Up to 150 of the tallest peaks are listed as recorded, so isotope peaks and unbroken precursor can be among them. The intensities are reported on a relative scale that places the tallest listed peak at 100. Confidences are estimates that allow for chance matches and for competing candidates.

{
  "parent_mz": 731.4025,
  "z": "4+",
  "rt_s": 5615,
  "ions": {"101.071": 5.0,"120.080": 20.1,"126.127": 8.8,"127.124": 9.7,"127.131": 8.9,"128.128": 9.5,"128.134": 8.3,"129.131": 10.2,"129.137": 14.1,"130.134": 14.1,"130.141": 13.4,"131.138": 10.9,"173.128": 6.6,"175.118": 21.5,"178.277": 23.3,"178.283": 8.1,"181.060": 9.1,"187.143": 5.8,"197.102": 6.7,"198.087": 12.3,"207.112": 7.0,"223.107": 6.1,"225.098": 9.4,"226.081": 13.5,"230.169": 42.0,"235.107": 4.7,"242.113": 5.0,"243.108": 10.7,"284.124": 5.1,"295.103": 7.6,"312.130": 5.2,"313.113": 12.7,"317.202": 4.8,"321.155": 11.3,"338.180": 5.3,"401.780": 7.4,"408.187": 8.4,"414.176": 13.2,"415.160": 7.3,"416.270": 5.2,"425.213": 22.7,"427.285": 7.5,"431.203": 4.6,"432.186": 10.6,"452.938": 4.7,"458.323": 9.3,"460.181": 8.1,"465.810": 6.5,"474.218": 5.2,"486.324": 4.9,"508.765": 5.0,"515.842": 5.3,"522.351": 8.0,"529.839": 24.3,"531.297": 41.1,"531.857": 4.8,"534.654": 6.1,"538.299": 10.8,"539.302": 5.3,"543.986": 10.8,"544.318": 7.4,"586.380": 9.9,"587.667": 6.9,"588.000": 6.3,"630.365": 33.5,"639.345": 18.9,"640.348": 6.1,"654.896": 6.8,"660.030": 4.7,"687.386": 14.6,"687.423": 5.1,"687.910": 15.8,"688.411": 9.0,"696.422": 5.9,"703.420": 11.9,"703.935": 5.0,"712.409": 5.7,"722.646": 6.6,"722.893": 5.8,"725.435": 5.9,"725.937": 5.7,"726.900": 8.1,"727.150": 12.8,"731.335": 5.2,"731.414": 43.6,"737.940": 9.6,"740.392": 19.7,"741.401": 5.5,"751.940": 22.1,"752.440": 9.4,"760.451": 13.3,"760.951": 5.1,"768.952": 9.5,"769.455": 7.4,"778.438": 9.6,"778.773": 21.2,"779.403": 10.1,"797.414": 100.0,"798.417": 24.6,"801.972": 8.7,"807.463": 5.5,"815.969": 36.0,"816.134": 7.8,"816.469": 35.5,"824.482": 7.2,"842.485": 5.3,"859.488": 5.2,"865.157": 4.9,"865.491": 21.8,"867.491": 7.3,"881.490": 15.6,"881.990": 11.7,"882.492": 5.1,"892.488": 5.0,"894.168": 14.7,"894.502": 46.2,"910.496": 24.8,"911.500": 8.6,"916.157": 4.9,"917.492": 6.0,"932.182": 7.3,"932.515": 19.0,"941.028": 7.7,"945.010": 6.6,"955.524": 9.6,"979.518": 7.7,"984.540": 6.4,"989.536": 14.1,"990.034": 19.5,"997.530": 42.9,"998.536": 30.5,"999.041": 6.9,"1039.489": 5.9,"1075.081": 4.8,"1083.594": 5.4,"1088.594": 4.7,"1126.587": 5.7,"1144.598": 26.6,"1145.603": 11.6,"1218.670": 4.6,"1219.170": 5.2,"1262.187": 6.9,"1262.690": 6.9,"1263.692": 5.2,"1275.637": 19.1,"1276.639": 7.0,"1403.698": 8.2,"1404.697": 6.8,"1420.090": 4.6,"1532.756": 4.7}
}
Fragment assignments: 175.118 is y1, 338.180 is y2, 425.213 is y3, 538.299 is y4, 639.345 is y5, 740.392 is y6, 797.414 is y7, 910.496 is y8, 997.530 is y9, 1144.598 is y10, 1275.637 is y11, 1403.698 is y12, 945.010 is y14++, 778.438 is y16+++, 816.134 is y17+++, 865.157 is y18+++, 894.168 is y19+++, 932.182 is y20+++, 243.108 is b2, 696.422 is b8++, 760.451 is b9++, 824.482 is b10++, 321.155 is y2-NH3, 408.187 is y3-NH3, 779.403 is y7-H2O, 892.488 is y8-H2O, 979.518 is y9-H2O, 1126.587 is y10-H2O, 225.098 is b2-H2O, 226.081 is b2-NH3, 312.130 is b3-H2O, 313.113 is b3-NH3, 460.181 is b4-NH3, 687.423 is b8-H2O++, 687.910 is b8-NH3++, 751.940 is b9-NH3++, 815.969 is b10-NH3++, 881.490 is b11-NH3++, 1083.594 is b15-NH3++, 101.071 is a1, 726.900 is precursor-H2O++++, 727.150 is precursor-NH3++++, 207.112 is int. SF-CO, 235.107 is int. SF, 486.324 is int. K(tmt)Q, 120.080 is imm. F, 230.169 is cleaved tag, 126.127 is reporter ion, 127.124 is reporter ion, 127.131 is reporter ion, 128.128 is reporter ion, 128.134 is reporter ion, 129.131 is reporter ion, 129.137 is reporter ion, 130.134 is reporter ion, 130.141 is reporter ion, 131.138 is reporter ion, 539.302 is y4 M+1, 640.348 is y5 M+1, 688.411 is b8-NH3++ M+1, 741.401 is y6 M+1, 752.440 is b9-NH3++ M+1, 760.951 is b9++ M+1, 778.773 is y16+++ M+1, 798.417 is y7 M+1, 816.469 is b10-NH3++ M+1, 881.990 is b11-NH3++ M+1, 882.492 is b11-NH3++ M+2, 911.500 is y8 M+1, 932.515 is y20+++ M+1, 998.536 is y9 M+1, 1145.603 is y10 M+1, 1276.639 is y11 M+1, 1404.697 is y12 M+1
First choice: QNSFLSK(tmt)K(tmt)QQMFSIGTTLSYR (confidence 0.99)
Elemental formula: C125[13C]8H214N32[15N]2O37S; Mass error: -1.0 ppm; Matched intensity: 59%; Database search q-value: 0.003; Protein: Complement component 4 binding protein alpha (LOC100855476, A0A8C0YYV5); Neutral mass: 2921.581 Da; Residues the ladder does not order: S6-K7

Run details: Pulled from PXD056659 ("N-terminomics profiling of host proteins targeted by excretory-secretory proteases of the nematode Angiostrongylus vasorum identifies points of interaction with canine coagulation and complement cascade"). Species listed for the study: Canis lupus familiaris and Angiostrongylus vasorum. Sample details: material: serum; health: healthy; tmt channels: Angiostrongylus vasorum ESP-treated and PBS control, 5 dogs each; extract: post-polymer N-terminal peptides (TAILS). The sample was digested using trypsin. Instrument: Orbitrap Fusion Lumos; fragmentation: HCD.